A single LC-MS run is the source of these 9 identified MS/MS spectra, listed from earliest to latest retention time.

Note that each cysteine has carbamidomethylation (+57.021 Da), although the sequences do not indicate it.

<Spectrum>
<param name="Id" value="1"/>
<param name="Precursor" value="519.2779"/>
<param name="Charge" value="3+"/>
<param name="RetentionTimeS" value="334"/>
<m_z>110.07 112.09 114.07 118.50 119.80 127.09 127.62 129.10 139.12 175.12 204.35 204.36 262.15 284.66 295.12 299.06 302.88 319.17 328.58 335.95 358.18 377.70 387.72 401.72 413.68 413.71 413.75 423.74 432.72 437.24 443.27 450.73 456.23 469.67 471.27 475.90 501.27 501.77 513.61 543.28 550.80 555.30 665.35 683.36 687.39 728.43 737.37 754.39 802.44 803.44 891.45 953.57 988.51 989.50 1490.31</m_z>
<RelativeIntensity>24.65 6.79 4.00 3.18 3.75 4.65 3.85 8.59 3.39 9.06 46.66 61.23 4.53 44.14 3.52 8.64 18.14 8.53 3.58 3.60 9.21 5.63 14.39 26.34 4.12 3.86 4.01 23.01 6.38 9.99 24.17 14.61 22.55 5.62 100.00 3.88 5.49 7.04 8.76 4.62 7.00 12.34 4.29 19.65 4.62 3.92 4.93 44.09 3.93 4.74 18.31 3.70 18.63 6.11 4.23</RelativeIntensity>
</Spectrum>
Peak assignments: y1 +R 175.12, y2 +S 262.15, y3 +G 319.17, y4 +H 456.23, y5 +V 555.30, y6 +Q 683.36, y7 +A 754.39, y7²⁺ 377.70, y8 +H 891.45, y9 +P 988.51, y10²⁺ +P 543.28, b4 358.18, b5 +L 471.27, b6²⁺ +P 284.66, b8 +PH 802.44, b8²⁺ 401.72, b9²⁺ +A 437.24, b10²⁺ +Q 501.27, b11²⁺ +V 550.80, y6-H2O 665.35, y7-NH3 737.37, a5 443.27, p-NH3³⁺ 513.61, immonium H 110.07, immonium R-NH3 112.09
Proposed peptide: RGGSLPPHAQVHGSR (confidence 0.99)
Share of listed intensity explained: 61%
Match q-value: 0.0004

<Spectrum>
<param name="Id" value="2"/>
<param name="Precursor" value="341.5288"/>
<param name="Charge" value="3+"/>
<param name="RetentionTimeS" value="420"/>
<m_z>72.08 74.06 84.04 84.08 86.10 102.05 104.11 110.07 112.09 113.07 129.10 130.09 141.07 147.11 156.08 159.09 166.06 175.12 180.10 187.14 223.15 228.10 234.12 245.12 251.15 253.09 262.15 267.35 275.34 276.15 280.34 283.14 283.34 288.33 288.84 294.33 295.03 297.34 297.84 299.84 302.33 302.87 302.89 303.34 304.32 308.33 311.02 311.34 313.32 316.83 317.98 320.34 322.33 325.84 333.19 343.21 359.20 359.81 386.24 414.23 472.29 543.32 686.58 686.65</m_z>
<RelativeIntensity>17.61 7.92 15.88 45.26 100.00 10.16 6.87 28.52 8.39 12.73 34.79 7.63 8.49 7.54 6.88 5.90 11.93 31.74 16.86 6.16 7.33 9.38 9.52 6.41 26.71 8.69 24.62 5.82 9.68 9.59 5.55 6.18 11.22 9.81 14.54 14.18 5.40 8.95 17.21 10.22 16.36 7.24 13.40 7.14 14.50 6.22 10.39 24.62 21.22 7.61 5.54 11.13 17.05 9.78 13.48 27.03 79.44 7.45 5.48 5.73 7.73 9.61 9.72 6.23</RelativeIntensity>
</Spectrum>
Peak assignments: y1 +R 175.12, y2 +S 262.15, y3 +P 359.20, y3²⁺ 180.10, y4 +L 472.29, b4 414.23, b5²⁺ +H 276.15, y2-NH3 245.12, a4 386.24, immonium K-NH3 84.08, immonium L/I 86.10, immonium H 110.07, immonium R-NH3 112.09
Proposed peptide: KLGDHLPSR (confidence 0.99)
Share of listed intensity explained: 39%
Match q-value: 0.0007

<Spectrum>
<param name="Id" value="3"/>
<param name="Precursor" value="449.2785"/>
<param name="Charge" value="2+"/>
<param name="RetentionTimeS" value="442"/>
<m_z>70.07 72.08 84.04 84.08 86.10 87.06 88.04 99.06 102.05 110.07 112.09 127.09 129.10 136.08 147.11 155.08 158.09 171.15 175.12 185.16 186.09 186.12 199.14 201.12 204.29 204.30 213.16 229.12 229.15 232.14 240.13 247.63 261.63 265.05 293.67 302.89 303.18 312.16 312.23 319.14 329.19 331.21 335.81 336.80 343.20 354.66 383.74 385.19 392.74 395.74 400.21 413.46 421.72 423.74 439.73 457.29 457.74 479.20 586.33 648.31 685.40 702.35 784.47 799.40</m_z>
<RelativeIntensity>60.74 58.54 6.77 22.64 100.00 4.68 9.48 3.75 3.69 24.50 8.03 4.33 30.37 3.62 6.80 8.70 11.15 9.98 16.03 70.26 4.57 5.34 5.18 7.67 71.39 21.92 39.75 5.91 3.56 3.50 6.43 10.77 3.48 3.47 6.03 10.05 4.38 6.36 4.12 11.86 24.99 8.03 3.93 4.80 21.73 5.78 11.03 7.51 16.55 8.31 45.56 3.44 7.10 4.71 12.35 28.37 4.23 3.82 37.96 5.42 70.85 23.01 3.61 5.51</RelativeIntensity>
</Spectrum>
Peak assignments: y1 +R 175.12, y2 +G 232.14, y3 +P 329.19, y4 +K 457.29, y4²⁺ 229.15, y5 +E 586.33, y5²⁺ 293.67, y6 +V 685.40, y6²⁺ 343.20, y7 +V 784.47, y7²⁺ 392.74, b2 +IV 213.16, b3 +V 312.23, y1-NH3 158.09, y3-NH3 312.16, a2 185.16, int. PG-CO 127.09, int. PG 155.08, int. VV-CO 171.15, int. VV 199.14, int. VE-CO 201.12, int. VE 229.12, immonium P 70.07, immonium V 72.08, immonium E-H2O 84.04, immonium K-NH3 84.08, immonium L/I 86.10, immonium E 102.05, immonium R-NH3 112.09
Proposed peptide: IVVEKPGR (confidence 0.99)
Share of listed intensity explained: 62%
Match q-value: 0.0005

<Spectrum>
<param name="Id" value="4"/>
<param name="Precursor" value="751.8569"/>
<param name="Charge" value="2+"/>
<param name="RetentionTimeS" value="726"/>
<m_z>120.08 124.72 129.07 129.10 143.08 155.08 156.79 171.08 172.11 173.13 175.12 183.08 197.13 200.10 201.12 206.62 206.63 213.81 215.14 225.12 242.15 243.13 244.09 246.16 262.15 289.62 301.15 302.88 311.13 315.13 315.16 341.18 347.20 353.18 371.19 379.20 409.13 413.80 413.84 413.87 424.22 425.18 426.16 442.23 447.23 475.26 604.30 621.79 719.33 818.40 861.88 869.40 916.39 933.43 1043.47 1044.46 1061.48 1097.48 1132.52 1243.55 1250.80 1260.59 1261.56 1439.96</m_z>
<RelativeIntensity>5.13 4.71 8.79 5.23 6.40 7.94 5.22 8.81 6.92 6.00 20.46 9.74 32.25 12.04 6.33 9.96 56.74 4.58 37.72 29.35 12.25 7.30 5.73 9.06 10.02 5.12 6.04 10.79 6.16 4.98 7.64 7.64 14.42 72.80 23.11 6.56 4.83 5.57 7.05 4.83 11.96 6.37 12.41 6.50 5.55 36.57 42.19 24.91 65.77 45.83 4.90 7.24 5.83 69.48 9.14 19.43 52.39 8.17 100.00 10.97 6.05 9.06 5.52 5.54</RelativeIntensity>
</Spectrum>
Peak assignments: y1 +R 175.12, y2 +A 246.16, y3 +T 347.20, y5 +GA 475.26, y6 +E 604.30, y7 +D 719.33, y8 +V 818.40, y9 +D 933.43, y10 +Q 1061.48, y11 +A 1132.52, b2 +EL 243.13, b3 +Q 371.19, b4 +A 442.23, y10-H2O 1043.47, y10-NH3 1044.46, y12-NH3 1243.55, y12-H2O²⁺ 621.79, b2-H2O 225.12, b3-H2O 353.18, b4-H2O 424.22, a2 215.14, int. GA 129.07, int. QA-CO 172.11, int. QA 200.10, int. LQ 242.15, int. QD 244.09, int. GATA 301.15, int. AQD 315.13
Proposed peptide: ELQAQDVDEGATAR (confidence 0.99)
Share of listed intensity explained: 70%
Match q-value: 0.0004

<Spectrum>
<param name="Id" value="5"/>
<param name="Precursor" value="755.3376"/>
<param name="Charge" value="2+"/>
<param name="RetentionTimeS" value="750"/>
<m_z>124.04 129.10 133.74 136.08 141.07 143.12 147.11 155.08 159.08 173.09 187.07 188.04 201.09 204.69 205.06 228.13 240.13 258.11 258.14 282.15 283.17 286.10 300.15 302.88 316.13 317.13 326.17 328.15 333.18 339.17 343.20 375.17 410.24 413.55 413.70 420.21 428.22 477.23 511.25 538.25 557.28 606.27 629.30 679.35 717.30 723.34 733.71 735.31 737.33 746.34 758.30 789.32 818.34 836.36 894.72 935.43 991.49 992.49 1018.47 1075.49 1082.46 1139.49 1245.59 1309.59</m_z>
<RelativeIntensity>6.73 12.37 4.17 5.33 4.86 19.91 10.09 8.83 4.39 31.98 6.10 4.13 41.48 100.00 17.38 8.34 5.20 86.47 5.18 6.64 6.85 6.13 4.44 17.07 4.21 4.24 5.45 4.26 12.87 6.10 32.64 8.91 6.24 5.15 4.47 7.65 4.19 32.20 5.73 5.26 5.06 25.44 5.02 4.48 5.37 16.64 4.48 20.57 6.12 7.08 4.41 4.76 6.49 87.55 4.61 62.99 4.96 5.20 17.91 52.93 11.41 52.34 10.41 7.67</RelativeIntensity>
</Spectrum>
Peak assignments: y1 +K 147.11, y3 +GE 333.18, y4 +S 420.21, y5 +G 477.23, y6 +E 606.27, y7 +E 735.31, y8 +T 836.36, y9 +V 935.43, y10 +M(ox) 1082.46, y11 +G 1139.49, y13 +GL 1309.59, b2 +AE 201.09, b3 +G 258.11, b5 +LG 428.22, y1-H2O 129.10, y2-H2O 258.14, y7-H2O 717.30, y8-H2O 818.34, y10-CH4SO 1018.47, y11-CH4SO 1075.49, y13-CH4SO 1245.59, b6-CH4SO 511.25, a2 173.09, p-CH4SO²⁺ 723.34, p-H2O²⁺ 746.34, int. EG-CO 159.08, int. EG 187.07, int. GM(ox) 205.06, int. GLG 228.13, int. EGL-H2O 282.15, int. EGL 300.15, int. GLGM(ox) 375.17
Proposed peptide: AEGLGM(ox)VTEEGSGEK (confidence 0.99)
Share of listed intensity explained: 69%
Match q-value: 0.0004

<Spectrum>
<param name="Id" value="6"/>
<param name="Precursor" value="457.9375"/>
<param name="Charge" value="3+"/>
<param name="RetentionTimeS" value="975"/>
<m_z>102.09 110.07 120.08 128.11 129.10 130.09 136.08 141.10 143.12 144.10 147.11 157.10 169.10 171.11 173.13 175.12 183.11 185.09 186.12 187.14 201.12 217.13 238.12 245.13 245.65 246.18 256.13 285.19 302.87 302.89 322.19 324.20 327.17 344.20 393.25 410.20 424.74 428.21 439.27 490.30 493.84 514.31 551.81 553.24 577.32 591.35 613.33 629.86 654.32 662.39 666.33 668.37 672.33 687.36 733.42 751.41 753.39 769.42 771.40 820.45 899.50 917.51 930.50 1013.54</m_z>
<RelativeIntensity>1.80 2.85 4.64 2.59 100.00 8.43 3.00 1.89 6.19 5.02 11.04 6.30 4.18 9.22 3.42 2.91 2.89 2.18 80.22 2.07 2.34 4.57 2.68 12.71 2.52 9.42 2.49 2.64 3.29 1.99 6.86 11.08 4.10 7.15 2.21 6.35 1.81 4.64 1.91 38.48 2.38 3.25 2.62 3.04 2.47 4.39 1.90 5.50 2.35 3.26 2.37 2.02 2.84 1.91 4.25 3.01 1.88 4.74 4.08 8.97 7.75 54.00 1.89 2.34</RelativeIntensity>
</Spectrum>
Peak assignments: y1 +K 147.11, y2 +V 246.18, y3 +F 393.25, y4 +P 490.30, y4²⁺ 245.65, y5 +T 591.35, y6 +A 662.39, y7 +A 733.42, y8 +S 820.45, y9 +P 917.51, y11²⁺ +GK 551.81, y13²⁺ +GV 629.86, b2 +IG 171.11, y1-H2O 129.10, y1-NH3 130.09, y9-H2O 899.50, a2 143.12, int. PSA-H2O 238.12, int. PSA 256.13, int. VGK 285.19, int. PSAA 327.17, int. PFV 344.20, int. PSAAT 428.21, immonium F 120.08
Proposed peptide: IGVGKPSAATPFVK (confidence 0.99)
Share of listed intensity explained: 59%
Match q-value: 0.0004

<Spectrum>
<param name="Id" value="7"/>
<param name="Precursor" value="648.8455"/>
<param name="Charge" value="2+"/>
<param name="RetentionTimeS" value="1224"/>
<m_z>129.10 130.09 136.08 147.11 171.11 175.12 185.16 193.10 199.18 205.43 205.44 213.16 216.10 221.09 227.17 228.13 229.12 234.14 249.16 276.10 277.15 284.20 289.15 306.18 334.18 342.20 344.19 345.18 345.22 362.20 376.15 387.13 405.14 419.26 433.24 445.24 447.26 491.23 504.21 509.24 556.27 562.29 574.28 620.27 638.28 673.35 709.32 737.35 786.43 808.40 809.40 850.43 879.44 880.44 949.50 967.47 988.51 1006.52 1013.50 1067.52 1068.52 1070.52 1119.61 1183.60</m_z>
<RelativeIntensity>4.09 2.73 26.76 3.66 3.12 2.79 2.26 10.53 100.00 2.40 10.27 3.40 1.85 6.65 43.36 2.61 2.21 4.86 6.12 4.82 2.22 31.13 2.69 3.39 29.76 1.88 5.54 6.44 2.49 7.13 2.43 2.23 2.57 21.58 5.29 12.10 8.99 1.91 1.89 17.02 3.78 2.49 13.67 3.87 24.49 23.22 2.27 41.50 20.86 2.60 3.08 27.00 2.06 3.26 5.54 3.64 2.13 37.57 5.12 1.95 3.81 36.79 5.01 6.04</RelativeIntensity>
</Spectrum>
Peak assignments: y1 +K 147.11, y2 +S 234.14, y3 +Q 362.20, y4 +M(ox) 509.24, y5 +E 638.28, y6 +V 737.35, y7 +I 850.43, y8 +Y 1013.50, y9 +G 1070.52, y10 +L 1183.60, b2 +IL 227.17, b3 +G 284.20, b4 +Y 447.26, y1-H2O 129.10, y1-NH3 130.09, y3-H2O 344.19, y3-NH3 345.18, y4-CH4SO 445.24, y4-H2O 491.23, y5-CH4SO 574.28, y5-H2O 620.27, y6-CH4SO 673.35, y7-CH4SO 786.43, y8-CH4SO 949.50, y9-CH4SO 1006.52, y10-CH4SO 1119.61, a2 199.18, a4 419.26, int. LG 171.11, int. IV-CO 185.16, int. GY-CO 193.10, int. IV 213.16, int. QS 216.10, int. GY 221.09, int. VE 229.12, int. YI-CO 249.16, int. M(ox)Q 276.10, int. YI 277.15, int. LGY 334.18, int. IVE 342.20, int. VEM(ox) 376.15, int. EM(ox)Q-H2O 387.13, int. EM(ox)Q 405.14, int. GYIV 433.24, int. VEM(ox)Q 504.21, immonium Y 136.08
Proposed peptide: ILGYIVEM(ox)QSK (confidence 0.99)
Share of listed intensity explained: 92%
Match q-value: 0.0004

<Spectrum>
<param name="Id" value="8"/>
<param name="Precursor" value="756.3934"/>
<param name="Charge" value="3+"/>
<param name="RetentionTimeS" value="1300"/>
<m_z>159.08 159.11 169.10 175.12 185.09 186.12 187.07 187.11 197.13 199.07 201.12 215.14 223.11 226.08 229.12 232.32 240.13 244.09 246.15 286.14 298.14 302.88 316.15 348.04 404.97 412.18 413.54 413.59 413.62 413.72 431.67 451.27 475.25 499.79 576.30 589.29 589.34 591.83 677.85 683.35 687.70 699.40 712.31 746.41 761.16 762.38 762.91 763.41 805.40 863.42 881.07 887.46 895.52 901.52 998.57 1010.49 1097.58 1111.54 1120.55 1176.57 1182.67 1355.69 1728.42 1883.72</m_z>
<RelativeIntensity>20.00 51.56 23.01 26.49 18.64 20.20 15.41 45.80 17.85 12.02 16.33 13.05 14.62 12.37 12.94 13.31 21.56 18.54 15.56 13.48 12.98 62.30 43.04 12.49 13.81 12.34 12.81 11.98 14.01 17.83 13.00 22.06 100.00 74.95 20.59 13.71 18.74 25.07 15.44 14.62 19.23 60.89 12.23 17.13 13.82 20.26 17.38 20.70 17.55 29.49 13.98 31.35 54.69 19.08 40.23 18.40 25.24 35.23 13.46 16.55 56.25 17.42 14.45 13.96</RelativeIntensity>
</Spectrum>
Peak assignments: y1 +R 175.12, y2 +A 246.15, y5 +PVF 589.34, y8 +PSK 901.52, y8²⁺ 451.27, y9 +P 998.57, y9²⁺ 499.79, y11²⁺ +PS 591.83, y13²⁺ +GD 677.85, y15²⁺ +GI 762.91, b2 +VS 187.11, b2-H2O 169.10, b3-H2O 240.13, a2 159.11, int. IGD 286.14, y15²⁺ 13C 763.41
Proposed peptide: VSAENEIGIGDPSPPSKPVFAR (confidence 0.90)
Share of listed intensity explained: 29%
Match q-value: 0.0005

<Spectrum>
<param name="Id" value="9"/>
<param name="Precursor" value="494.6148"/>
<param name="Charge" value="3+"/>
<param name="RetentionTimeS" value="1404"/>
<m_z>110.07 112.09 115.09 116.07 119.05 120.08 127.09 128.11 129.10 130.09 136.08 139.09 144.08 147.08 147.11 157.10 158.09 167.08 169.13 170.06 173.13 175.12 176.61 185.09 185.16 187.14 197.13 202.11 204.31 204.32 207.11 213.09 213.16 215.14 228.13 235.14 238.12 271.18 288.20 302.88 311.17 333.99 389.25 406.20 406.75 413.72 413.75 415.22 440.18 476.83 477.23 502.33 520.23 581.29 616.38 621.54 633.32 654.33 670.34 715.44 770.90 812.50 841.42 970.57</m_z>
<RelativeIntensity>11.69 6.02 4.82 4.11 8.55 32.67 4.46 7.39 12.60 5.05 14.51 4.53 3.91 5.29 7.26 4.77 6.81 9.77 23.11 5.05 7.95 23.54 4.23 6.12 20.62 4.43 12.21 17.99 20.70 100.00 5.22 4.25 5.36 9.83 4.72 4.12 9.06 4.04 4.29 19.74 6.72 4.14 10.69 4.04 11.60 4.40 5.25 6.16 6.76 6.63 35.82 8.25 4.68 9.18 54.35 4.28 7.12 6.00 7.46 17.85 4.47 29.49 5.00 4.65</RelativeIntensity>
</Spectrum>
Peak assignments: y1 +R 175.12, y2 +I 288.20, y3 +T 389.25, y4 +L 502.33, y5 +N 616.38, y6 +V 715.44, y7 +P 812.50, y7²⁺ 406.75, y9 +SA 970.57, b2 +VL 213.16, b4 +DS 415.22, b7 +PSA 670.34, y1-NH3 158.09, y2-NH3 271.18, b6-H2O 581.29, a2 185.16, int. PVN 311.17, immonium R-NH3 112.09
Proposed peptide: VLDSPSAPVNLTIR (confidence 0.99)
Share of listed intensity explained: 32%
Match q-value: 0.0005

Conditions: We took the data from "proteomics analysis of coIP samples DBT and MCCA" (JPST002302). The origin of the sample is Mus musculus. Experimental condition: treatment: anti-MCCA antibody pull-down. The peptides come from proteins digested with trypsin. Instrument used: Q Exactive. Fragmentation used: HCD.